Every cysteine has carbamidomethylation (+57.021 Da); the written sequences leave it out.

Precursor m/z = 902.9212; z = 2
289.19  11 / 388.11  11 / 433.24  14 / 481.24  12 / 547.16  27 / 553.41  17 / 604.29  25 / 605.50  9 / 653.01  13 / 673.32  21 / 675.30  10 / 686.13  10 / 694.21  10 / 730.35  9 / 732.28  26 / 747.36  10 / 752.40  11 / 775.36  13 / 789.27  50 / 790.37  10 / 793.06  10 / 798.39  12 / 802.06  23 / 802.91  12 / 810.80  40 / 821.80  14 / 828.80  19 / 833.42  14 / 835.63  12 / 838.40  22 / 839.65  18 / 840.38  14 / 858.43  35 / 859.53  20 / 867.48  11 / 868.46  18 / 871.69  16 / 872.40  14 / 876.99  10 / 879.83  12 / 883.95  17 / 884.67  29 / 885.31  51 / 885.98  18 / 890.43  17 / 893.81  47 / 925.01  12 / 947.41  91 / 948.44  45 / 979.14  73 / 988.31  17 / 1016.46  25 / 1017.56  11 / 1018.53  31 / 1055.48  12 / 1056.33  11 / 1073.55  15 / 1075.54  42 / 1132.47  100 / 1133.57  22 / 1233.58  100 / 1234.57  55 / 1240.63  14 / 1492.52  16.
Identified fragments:
m/z 289.19: y3 +GGR
m/z 433.24: y5 +GS
m/z 547.16: y7 +GG
m/z 604.29: y8 +G
m/z 675.30: y9 +A
m/z 732.28: y10 +G
m/z 789.27: y11 +G
m/z 890.43: y12 +T
m/z 947.41: y13 +G
m/z 1018.53: y14 +A
m/z 1075.54: y15 +G
m/z 1132.47: y16 +G
m/z 1233.58: y17 +T
m/z 1492.52: y19 +CV
m/z 810.80: y20²⁺ +Q
m/z 673.32: b6
m/z 730.35: b7 +G
m/z 858.43: b9 +GA
m/z 1016.46: b11 +GT
m/z 1073.55: b12 +G
m/z 872.40: y12-H2O
m/z 840.38: b9-H2O
m/z 1055.48: b12-H2O
m/z 1240.63: b15-H2O
m/z 893.81: p-H2O²⁺
m/z 790.37: y11 13C
m/z 859.53: b9 13C
m/z 948.44: y13 13C
m/z 1017.56: b11 13C
m/z 1133.57: y16 13C
m/z 1234.57: y17 13C
Leading candidate: LAQCVTGGAGTGGAGGGGSGGR
Confidence: confident
Modified residues: only the fixed ones
Formula: C69H117N27O28S
Calculated mass: 1803.8282 Da
Bonds covered: 15 of 21
Organism: Chlamydomonas reinhardtii
Precursor neutral mass: 1803.828 Da
Residues the ladder does not order: L1-A2, C4-V5, G18-S19, G20-R22

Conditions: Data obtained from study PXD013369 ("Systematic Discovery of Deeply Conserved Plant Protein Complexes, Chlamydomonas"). The sample under study is from Chlamydomonas reinhardtii. Recorded for this sample: run type: fraction series; strain: UTEX 2337 (cell wall-less); material: whole cells; extract: nuclear extract (CelLytic PN kit); method: size exclusion fractionation (BioSep-SEC-s4000), Orbitrap Fusion; fraction: 14. The proteins had been digested by trypsin. The fragment scans are low resolution (about ±0.5 m/z).